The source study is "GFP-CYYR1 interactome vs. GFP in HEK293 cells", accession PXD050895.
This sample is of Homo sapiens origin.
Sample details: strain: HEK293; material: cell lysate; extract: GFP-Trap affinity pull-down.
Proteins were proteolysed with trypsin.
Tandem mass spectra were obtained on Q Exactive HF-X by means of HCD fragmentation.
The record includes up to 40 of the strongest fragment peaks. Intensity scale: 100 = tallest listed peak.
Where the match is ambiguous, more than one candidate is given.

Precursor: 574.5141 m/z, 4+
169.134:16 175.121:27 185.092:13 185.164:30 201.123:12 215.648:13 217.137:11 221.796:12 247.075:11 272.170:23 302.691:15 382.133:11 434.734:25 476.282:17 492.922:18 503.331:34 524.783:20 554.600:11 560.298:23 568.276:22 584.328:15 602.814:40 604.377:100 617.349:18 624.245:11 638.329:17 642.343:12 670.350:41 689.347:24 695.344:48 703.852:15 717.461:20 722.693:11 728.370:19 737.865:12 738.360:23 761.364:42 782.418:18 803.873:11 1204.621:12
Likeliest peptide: C(cys)NEEHPAYLASDEITTVRK (confidence 0.35)
Observed mass: 2294.027 Da
Annotation:
y4: 503.331
y5: 604.377
y5++: 302.691
y6: 717.461
y9++: 524.783
y10++: 560.298
y14++: 782.418
b10++: 624.245